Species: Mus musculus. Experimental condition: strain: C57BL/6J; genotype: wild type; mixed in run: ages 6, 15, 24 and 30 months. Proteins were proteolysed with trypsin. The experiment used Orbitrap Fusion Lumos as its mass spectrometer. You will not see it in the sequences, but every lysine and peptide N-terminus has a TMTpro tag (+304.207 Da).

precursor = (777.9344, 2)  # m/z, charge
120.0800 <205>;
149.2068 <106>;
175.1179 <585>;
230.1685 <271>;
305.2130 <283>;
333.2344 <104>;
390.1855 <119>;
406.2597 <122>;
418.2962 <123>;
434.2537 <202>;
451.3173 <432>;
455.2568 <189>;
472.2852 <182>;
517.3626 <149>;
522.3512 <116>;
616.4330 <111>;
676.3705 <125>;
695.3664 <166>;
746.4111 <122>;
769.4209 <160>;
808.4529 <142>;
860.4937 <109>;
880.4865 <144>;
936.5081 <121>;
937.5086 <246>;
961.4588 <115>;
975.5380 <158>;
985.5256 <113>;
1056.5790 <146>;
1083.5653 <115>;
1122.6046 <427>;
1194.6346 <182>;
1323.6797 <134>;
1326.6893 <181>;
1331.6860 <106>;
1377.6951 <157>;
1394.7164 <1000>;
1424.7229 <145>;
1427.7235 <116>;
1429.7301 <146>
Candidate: EFNIAGFPTVR
Match probability: 0.99
Theoretical neutral mass: 1553.8527 Da | Error: +1.0 ppm | Matched intensity: 34% | Bonds covered: 7 of 10 | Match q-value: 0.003 | Source protein: Sulfhydryl oxidase 1 (Qsox1, Q8BND5) | Protein positions: 115-125 | Observed mass: 1553.854 Da | Stretches of unproven order: F2-N3, P8-V10
Ion assignments:
120.0800 → imm F
175.1179 → y1
305.2130 → whole tag
406.2597 → a1
434.2537 → b1
455.2568 → y4-NH3
472.2852 → y4
676.3705 → y6
695.3664 → b3
769.4209 → precursor-NH3++
808.4529 → b4
860.4937 → y8
936.5081 → b6
1083.5653 → b7